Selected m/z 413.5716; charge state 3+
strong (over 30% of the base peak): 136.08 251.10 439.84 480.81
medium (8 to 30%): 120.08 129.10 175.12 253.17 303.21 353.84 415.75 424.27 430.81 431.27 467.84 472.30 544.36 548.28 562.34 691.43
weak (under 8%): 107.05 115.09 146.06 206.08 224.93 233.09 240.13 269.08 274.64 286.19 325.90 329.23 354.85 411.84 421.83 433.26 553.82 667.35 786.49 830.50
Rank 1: DYLRFLQKR
Assignment confidence: confident
Mods: none
Theoretical neutral mass: 1237.6931 Da
Mass error: -0.1 ppm
Bonds covered: 8 of 8
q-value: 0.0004
Protein's organism: Homo sapiens
Observed mass: 1237.693 Da
Identified fragments:
- 175.12: y1
- 303.21: y2
- 431.27: y3
- 544.36: y4
- 691.43: y5
- 424.27: y6++
- 480.81: y7++
- 562.34: y8++
- 548.28: b4
- 274.64: b4++
- 286.19: y2-NH3
- 830.50: y6-NH3
- 415.75: y6-NH3++
- 472.30: y7-NH3++
- 553.82: y8-NH3++
- 251.10: a2
- 433.26: internal YLR
- 120.08: imm F
- 136.08: imm Y

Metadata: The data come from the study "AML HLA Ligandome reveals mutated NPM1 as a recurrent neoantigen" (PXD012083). The sample was prepared from Homo sapiens. Conditions of this sample: material: peripheral blood mononuclear cells; clinical group: acute myeloid leukemia; extract: HLA-bound peptides (immunoprecipitation). Prep note: protease digestion skipped. The spectra were recorded with HCD fragmentation.